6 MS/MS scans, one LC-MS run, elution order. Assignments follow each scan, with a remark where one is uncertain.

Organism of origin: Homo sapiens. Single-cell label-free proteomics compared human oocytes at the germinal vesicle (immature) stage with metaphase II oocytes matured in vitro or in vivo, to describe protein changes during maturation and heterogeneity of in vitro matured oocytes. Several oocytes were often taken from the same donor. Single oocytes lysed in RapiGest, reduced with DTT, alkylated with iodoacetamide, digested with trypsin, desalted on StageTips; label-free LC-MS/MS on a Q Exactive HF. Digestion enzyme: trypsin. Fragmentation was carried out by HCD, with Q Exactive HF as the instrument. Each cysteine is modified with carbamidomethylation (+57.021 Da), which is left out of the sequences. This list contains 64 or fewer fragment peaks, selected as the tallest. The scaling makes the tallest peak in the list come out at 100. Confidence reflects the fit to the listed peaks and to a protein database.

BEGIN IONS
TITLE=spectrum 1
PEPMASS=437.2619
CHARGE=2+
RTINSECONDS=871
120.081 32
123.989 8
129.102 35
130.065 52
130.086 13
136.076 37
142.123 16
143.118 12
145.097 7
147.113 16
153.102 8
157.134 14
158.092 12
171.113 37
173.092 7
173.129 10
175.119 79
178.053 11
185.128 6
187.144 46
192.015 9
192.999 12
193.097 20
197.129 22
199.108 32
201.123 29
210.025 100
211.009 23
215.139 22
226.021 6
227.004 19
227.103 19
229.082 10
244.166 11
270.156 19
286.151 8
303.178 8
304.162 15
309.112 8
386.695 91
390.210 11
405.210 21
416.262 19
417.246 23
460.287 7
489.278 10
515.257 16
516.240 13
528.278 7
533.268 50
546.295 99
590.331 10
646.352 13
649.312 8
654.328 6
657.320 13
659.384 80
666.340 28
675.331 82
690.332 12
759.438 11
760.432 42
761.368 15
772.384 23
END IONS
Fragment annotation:
  175.119 y1
  390.210 y3
  489.278 y4
  546.295 y5
  659.384 y6
  760.432 y7
  215.139 b2
  158.092 y1-NH3
  197.129 b2-H2O
  187.144 a2
Best match: ITLGVQSR
Assignment confidence: 0.90
Not ruled out: ITLGVSQR, probability 0.05
The order of two neighbouring residues is in doubt.
Modifications: none; Theoretical neutral mass: 872.5080 Da; Explained intensity: 27%; Bond coverage: 6 of 7; Order not shown by the fragments: Q6-S7

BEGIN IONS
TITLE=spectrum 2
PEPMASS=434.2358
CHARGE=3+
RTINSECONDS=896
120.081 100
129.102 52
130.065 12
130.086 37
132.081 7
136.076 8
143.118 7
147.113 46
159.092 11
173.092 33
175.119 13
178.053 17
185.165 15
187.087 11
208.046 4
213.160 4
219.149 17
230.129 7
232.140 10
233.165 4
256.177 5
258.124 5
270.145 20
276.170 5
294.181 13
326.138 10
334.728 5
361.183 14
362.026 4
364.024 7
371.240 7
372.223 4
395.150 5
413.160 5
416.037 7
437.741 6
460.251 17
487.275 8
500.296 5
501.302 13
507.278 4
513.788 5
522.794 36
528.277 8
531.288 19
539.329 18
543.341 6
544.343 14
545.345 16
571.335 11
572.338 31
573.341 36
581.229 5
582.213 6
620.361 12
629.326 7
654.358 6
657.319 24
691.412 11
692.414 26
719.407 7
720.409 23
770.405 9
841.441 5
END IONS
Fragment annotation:
  175.119 y1
  232.140 y2
  361.183 y3
  460.251 y4
  531.288 y5
  528.277 b4
  657.319 b5
  770.405 b6
  841.441 b7
  371.240 a3
  629.326 a5
Best match: RLEEELAVEGR
Assignment confidence: 0.90
Modifications: none; Theoretical neutral mass: 1299.6783 Da; Explained intensity: 14%; Bond coverage: 7 of 10; Order not shown by the fragments: R1-E4

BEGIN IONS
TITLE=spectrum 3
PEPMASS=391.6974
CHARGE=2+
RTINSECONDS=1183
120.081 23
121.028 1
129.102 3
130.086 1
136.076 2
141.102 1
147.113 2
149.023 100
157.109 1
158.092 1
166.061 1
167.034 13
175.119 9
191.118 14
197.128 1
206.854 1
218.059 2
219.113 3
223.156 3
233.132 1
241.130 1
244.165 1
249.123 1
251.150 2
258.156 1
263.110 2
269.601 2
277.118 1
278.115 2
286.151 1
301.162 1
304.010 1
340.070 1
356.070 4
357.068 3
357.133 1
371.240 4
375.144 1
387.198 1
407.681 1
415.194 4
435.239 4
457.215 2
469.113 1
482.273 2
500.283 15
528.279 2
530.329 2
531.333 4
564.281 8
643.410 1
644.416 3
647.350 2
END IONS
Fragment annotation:
  147.113 y1
  564.281 y5
  219.113 b2
  129.102 y1-H2O
  130.086 y1-NH3
  500.283 y5-CH4SO
  647.350 y6-CH4SO
  191.118 a2
  120.081 immonium F
Best match: AFM[Oxidation]AAQK
Assignment confidence: 0.80

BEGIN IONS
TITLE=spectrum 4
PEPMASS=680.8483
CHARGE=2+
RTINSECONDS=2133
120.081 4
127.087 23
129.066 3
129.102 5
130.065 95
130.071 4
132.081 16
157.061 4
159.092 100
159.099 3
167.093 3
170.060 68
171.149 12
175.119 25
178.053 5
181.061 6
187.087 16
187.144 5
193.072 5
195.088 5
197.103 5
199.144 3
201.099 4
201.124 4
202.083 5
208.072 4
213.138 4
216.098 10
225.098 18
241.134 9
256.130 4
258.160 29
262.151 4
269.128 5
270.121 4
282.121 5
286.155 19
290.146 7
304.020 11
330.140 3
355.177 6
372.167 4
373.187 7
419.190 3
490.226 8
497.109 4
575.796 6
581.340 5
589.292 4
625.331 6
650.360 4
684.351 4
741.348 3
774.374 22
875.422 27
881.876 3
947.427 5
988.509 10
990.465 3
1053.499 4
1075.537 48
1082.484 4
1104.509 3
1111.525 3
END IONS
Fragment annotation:
  175.119 y1
  290.146 y2
  419.190 y3
  490.226 y4
  589.292 y5
  774.374 y7
  875.422 y8
  988.509 y9
  1075.537 y10
  286.155 b2
  373.187 b3
  355.177 b3-H2O
  258.160 a2
  201.124 SL internal
  159.092 immonium W
Best match: VWSLTGQVAEDR
Assignment confidence: 0.95
Not ruled out: WVSLTGQVAEDR, probability 0.05
The order of two neighbouring residues is in doubt.
Modifications: none; Theoretical neutral mass: 1359.6783 Da; Explained intensity: 42%; Bond coverage: 9 of 11; Order not shown by the fragments: V1-W2, G6-Q7

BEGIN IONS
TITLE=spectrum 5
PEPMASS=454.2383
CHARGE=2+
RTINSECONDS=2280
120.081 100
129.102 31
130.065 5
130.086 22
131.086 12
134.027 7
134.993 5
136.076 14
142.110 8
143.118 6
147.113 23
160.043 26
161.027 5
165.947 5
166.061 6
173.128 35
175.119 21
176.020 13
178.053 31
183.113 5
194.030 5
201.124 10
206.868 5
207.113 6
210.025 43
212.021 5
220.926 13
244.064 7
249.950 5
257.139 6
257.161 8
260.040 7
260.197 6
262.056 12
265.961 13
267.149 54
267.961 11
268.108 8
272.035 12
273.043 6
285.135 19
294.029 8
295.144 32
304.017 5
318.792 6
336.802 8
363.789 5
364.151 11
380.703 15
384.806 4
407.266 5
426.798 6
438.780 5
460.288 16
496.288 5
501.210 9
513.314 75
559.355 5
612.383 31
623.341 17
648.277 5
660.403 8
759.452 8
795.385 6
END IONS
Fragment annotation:
  147.113 y1
  260.197 y2
  407.266 y3
  364.151 b3
  501.210 b4
  648.277 b5
  129.102 y1-H2O
  130.086 y1-NH3
  120.081 immonium F
Best match: DTFHFLK
Assignment confidence: 0.90
Modifications: none; Theoretical neutral mass: 906.4600 Da; Explained intensity: 23%; Bond coverage: 4 of 6; Order not shown by the fragments: D1-F3

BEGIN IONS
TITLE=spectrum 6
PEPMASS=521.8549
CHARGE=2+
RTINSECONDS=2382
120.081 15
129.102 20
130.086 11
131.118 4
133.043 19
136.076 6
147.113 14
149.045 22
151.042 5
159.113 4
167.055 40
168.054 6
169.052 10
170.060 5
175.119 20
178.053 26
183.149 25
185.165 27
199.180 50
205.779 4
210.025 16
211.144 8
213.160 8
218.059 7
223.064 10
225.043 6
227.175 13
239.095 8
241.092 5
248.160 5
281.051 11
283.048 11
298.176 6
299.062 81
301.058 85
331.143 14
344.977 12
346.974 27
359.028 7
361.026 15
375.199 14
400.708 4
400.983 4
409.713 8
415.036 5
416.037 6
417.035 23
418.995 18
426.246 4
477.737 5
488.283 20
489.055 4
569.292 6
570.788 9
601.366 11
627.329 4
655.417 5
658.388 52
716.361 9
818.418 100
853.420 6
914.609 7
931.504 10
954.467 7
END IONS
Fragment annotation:
  147.113 y1
  914.609 y8
  129.102 y1-H2O
  130.086 y1-NH3
  120.081 immonium F
Best match: KPFLLLAIK
Assignment confidence: 0.90
Modifications: none; Theoretical neutral mass: 1041.6950 Da; Explained intensity: 6%; Bond coverage: 2 of 8; Order not shown by the fragments: P2-I8